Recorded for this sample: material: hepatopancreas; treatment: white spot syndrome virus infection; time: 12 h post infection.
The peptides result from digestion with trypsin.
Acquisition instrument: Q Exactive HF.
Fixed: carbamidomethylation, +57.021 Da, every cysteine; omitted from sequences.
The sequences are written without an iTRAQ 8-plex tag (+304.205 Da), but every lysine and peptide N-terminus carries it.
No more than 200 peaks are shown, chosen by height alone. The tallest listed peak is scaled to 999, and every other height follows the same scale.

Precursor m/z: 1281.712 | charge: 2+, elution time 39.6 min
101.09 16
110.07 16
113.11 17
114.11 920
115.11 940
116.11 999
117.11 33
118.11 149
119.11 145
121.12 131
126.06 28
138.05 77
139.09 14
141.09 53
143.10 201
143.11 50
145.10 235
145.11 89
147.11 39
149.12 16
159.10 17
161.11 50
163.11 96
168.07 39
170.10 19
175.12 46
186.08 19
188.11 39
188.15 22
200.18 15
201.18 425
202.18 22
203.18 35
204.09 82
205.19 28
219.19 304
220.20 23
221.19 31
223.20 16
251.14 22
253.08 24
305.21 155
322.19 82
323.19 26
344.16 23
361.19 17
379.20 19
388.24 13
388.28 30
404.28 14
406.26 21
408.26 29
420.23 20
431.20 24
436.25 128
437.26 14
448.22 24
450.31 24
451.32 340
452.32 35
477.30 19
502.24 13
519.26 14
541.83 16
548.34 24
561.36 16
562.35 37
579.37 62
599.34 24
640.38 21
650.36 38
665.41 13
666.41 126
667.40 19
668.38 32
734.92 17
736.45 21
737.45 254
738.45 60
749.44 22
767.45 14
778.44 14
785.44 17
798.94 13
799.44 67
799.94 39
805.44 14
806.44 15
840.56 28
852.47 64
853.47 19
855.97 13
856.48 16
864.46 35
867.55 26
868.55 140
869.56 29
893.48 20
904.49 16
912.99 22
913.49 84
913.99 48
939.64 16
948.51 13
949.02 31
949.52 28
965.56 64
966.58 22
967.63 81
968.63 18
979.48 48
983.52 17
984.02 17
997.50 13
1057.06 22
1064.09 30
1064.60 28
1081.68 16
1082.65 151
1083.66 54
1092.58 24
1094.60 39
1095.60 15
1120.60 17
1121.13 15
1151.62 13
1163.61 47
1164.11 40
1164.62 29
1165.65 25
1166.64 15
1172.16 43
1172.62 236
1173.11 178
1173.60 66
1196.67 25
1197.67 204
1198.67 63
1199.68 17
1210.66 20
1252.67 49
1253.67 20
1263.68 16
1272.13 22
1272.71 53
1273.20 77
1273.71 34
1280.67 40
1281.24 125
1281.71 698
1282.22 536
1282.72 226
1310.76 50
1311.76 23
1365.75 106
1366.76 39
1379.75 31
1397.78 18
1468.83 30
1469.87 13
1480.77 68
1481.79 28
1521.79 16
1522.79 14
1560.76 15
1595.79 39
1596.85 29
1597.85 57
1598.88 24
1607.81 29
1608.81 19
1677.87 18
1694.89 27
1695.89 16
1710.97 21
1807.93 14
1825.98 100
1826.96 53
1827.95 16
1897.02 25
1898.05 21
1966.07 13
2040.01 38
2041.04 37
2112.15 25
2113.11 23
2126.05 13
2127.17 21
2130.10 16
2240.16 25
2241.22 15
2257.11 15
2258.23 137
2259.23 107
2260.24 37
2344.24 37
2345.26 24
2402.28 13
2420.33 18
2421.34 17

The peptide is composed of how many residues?
The peptide is 15 residues long.

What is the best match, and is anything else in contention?
MKVDDLSAELDASQK
Match confidence: almost certain
Lower-ranked matches: none found

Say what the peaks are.
reporter ion	116.11
reporter ion	115.11
reporter ion	114.11
p^2	1281.71
p^2 isotope	1282.22
y1	451.32
y4	737.45
p^2 2nd isotope	1282.72
b5	1197.67
whole tag	305.21
b4	1082.65
reporter ion	118.11
reporter ion	119.11
b2	868.55
reporter ion	121.12
b1	436.25
y3	666.41
y10	1365.75
b11	1825.98
b11^2	913.49
b3	967.63
p-H2O^2 isotope	1273.20
y11	1480.77
b9^2	799.44
y6	965.56
y5	852.47
b5 isotope	1198.67
y2	579.37
y4 isotope	738.45
b9	1597.85
b4 isotope	1083.66
p-H2O^2	1272.71
b6	1310.76
y9	1252.67
b11^2 isotope	913.99
y7	1094.60
y12	1595.79
b9^2 isotope	799.94
y2-NH3	562.35
y1 isotope	452.32
p-H2O^2 2nd isotope	1273.71
reporter ion	117.11
b12^2	949.02
y14^2	1064.09
b8	1468.83
a1	408.26
y14^2 isotope	1064.60
a2	840.56
b12^2 isotope	949.52
y13	1694.89
b12	1897.02
b14	2112.15
y8	1165.65
b6 isotope	1311.76
b10	1710.97
y14	2127.17
y9 isotope	1253.67
y5 isotope	853.47
b7	1397.78
b3 isotope	968.63
y13-NH3	1677.87
b13-H2O^2 isotope	984.02
b8^2	734.92
b13-H2O^2	983.52
b5 2nd isotope	1199.68
reporter ion	113.11
y13 isotope	1695.89
b10^2 isotope	856.48
b11-H2O^2	904.49
a3	939.64
y8 isotope	1166.64
b10^2	855.97
b13-H2O	1966.07

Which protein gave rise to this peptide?
Myosin heavy chain type 1 (C7M84_015830, A0A3R7SLR1), residues 253 to 267 (shared; other genes: 2).

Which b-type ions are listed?
b1, b2, b3, b4, b5, b6, b7, b8, b9, b10, b11, b12 and b14.

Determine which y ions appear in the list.
y1, y2, y3, y4, y5, y6, y7, y8, y9, y10, y11, y12, y13 and y14.

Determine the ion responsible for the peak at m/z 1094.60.
m/z 1094.60, ion y7, the last 7 residues (ELDASQK), charge 1+.